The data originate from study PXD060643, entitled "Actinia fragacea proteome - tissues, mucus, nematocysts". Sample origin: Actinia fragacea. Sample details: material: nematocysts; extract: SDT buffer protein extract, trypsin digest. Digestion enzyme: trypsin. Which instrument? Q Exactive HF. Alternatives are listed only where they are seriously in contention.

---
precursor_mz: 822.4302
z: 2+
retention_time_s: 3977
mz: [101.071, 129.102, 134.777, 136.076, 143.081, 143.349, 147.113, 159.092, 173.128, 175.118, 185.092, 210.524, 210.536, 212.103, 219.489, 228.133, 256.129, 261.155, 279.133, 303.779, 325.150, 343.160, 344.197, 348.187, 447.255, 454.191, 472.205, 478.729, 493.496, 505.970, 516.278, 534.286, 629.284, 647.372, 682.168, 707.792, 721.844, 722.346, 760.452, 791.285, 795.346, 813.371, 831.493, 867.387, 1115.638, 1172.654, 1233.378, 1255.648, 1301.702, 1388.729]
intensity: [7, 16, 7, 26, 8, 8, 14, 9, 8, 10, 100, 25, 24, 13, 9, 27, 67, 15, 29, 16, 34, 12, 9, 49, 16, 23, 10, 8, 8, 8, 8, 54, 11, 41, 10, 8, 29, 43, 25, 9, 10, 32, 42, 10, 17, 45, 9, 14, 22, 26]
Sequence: (ac)-AAASEGGNLALLSVSNK (0.99)
PTMs: acetylation on the N-terminus; Calculated mass: 1642.8526 Da; Error: -4.1 ppm; Share of listed intensity explained: 66%; Bonds covered: 13 of 16; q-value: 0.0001; Protein match: Bifunctional purine biosynthesis protein ATIC (LOC116304669, A0A6P8ITK9); Position in protein: 2-18; Observed mass: 1642.846 Da; Order not shown by the fragments: A1-A2, G7-L9
What each peak is:
  147.113 y1
  261.155 y2
  348.187 y3
  447.255 y4
  534.286 y5
  647.372 y6
  760.452 y7
  831.493 y8
  1115.638 y11
  1172.654 y12
  1301.702 y13
  1388.729 y14
  185.092 b2
  256.129 b3
  343.160 b4
  472.205 b5
  813.371 b9
  129.102 y1-H2O
  516.278 y5-H2O
  325.150 b4-H2O
  454.191 b5-H2O
  867.387 b10-NH3
  228.133 a3
  143.081 internal AA